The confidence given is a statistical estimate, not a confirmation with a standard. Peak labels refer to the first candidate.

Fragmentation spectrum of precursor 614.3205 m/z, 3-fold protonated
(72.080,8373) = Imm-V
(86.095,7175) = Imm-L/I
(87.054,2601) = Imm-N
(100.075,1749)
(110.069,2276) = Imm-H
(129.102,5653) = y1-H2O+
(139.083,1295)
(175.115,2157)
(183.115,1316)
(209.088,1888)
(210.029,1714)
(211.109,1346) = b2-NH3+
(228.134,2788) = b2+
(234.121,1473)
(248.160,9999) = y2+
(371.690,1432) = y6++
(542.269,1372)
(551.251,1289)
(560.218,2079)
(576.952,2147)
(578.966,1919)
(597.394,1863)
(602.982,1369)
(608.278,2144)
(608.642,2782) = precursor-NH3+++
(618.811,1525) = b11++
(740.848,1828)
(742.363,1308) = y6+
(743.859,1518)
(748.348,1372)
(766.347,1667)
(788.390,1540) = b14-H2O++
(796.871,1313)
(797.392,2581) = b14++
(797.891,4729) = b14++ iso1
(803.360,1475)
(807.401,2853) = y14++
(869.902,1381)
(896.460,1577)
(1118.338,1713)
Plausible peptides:
  LNKDSDEVVVHELDTK | highly likely
Modified residues: none
Chemical formula: C78H129N21O30
Calculated mass: 1839.9214 Da
Mass error: +9.9 ppm
Matched intensity: 60%
Backbone bonds with an ion: 4 of 15
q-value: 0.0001
Protein match: Small ribosomal subunit protein eS24 (rps24E, I3R620)
Protein's organism: Haloferax mediterranei

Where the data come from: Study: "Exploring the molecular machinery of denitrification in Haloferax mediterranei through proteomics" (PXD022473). Source species: Haloferax mediterranei ATCC 33500. Sample details: strain: R-4 (ATCC 33500); material: membrane fraction (detergent micelles); genotype: wild type; treatment: anaerobic with 50 mM nitrate (denitrifying); time: 6 days anaerobic incubation; medium: 20% salt water with 0.5% yeast extract; extract: Triton X-100 solubilised membrane proteins; method: reversed-phase peptide LC, positive ESI QTOF, Auto MS/MS. The digest was prepared with trypsin. These are CID spectra.